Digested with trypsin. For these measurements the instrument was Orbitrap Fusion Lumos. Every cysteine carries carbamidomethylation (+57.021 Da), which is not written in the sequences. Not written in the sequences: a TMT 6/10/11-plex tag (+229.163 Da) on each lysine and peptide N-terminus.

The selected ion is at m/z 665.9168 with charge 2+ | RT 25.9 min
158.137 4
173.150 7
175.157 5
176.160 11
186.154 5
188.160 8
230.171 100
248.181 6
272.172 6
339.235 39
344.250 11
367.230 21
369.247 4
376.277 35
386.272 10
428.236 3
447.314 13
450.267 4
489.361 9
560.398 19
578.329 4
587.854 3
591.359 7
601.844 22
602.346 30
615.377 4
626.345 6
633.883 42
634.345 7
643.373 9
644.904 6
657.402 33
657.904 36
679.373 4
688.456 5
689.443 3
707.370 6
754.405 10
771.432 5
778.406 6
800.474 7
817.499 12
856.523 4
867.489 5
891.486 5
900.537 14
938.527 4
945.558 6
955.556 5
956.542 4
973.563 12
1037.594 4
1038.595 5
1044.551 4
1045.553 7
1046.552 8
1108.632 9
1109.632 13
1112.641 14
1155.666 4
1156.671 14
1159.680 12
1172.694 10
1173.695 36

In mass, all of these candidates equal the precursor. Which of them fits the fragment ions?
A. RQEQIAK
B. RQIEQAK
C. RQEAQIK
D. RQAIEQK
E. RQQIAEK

A fits best. The b and y ions that match come to 10 for A, 6 for B, 8 for C, 5 for D and 6 for E.

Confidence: 99%
Matched peaks: 376.277 y1 | 447.314 y2 | 560.398 y3 | 688.456 y4 | 817.499 y5 | 945.558 y6 | 386.272 b1 | 643.373 b3 | 771.432 b4 | 955.556 b6 | 800.474 y5-NH3 | 626.345 b3-NH3 | 754.405 b4-NH3 | 867.489 b5-NH3 | 938.527 b6-NH3 | 615.377 a3 | 657.402 precursor-NH3²⁺ | 230.171 tag ion | 657.904 precursor-NH3²⁺ isotope